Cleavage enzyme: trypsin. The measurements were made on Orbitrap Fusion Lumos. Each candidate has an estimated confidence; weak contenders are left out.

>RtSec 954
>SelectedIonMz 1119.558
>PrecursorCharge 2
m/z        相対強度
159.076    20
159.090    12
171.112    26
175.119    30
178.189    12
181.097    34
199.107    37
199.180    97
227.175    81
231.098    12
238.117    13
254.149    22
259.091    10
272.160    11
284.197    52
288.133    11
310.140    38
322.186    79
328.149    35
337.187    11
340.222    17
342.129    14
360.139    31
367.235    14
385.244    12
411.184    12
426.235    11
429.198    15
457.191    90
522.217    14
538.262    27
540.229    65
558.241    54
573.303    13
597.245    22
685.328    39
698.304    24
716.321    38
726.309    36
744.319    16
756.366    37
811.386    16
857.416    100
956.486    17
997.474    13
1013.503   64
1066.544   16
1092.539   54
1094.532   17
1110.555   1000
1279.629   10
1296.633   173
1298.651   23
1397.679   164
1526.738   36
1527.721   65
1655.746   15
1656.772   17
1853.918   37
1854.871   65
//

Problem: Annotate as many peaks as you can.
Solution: int. GT = 159.08, immonium W = 159.09, int. LG = 171.11, y1 = 175.12, int. TP-H2O = 181.10, int. TP = 199.11, a2 = 199.18, b2 = 227.18, int. TE = 231.10, int. PGV = 254.15, int. EE = 259.09, int. LGT = 272.16, b3 = 284.20, int. TW = 288.13, int. PTE-H2O = 310.14, y2 = 322.19, int. PTE = 328.15, int. TEE-H2O = 342.13, int. TEE = 360.14, b4-H2O = 367.24, b4 = 385.24, int. PGVTA = 426.24, int. TPTE = 429.20, int. PTEE = 457.19, y4 = 538.26, int. PTEET = 558.24, int. PGVTAF = 573.30, y5 = 685.33, int. PTEETW = 744.32, y6 = 756.37, y7 = 857.42, y8 = 956.49, y18-H2O 2+ = 997.47, y9 = 1013.50, y10-H2O = 1092.54, y10 = 1110.56, y11 = 1296.63, y12 = 1397.68

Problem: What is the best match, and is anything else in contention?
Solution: LLGTPTEETWPGVTAFSEFR
Match probability: 99%

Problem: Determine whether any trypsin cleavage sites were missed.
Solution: No site was missed.

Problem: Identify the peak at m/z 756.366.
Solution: At m/z 756.366 the ion is y6, which denotes the last 6 residues (AFSEFR), charge 1+.